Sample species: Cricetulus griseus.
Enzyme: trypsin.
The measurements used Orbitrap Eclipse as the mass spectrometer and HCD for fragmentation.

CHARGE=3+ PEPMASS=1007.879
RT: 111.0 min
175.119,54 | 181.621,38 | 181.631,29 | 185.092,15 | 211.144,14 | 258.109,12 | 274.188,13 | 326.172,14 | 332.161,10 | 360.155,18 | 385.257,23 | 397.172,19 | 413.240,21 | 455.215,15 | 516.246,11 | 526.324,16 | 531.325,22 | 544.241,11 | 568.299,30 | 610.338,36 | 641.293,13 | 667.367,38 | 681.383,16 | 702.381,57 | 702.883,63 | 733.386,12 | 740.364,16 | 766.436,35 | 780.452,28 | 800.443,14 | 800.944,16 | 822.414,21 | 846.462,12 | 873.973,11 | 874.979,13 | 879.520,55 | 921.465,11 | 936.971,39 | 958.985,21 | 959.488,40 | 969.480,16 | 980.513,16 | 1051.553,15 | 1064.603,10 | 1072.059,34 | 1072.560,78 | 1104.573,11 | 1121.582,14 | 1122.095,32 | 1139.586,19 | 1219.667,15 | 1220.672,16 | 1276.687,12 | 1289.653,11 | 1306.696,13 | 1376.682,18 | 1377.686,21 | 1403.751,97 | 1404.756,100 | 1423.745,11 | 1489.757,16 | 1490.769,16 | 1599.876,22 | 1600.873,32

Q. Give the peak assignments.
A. 175.119 -> y1 | 274.188 -> y2 | 531.325 -> y4 | 733.386 -> y6 | 846.462 -> y7 | 1219.667 -> y10 | 610.338 -> y10^2+ | 1306.696 -> y11 | 1403.751 -> y12 | 702.381 -> y12^2+ | 1599.876 -> y14 | 800.443 -> y14^2+ | 873.973 -> y15^2+ | 1072.059 -> y19^2+ | 1121.582 -> y20^2+ | 211.144 -> b2 | 568.299 -> b5 | 681.383 -> b6 | 780.452 -> b7 | 879.520 -> b8 | 1600.873 -> b15-H2O | 185.092 -> int(PS) | 326.172 -> int(PLD) | 360.155 -> int(PDF) | 397.172 -> int(PSPD) | 455.215 -> int(PLDE) | 544.241 -> int(PSPDF) | 641.293 -> int(PSPDFP) | 667.367 -> int(PLDELV) | 702.883 -> y12^2+ 13C | 800.944 -> y14^2+ 13C | 1072.560 -> y19^2+ 13C | 1220.672 -> y10 13C | 1404.756 -> y12 13C

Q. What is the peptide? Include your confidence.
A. IPLDELVVPSPDFPVPSPYLLSDKEVR
Confidence: 99%
Likely co-fragmented peptide: GLIEIISNAAEYENIPIR (2+), giving 385.257 -> y3 | 413.240 -> b4 | 526.324 -> b5 | 1104.573 -> y9 | 1289.653 -> y11 | 1376.682 -> y12 | 1489.757 -> y13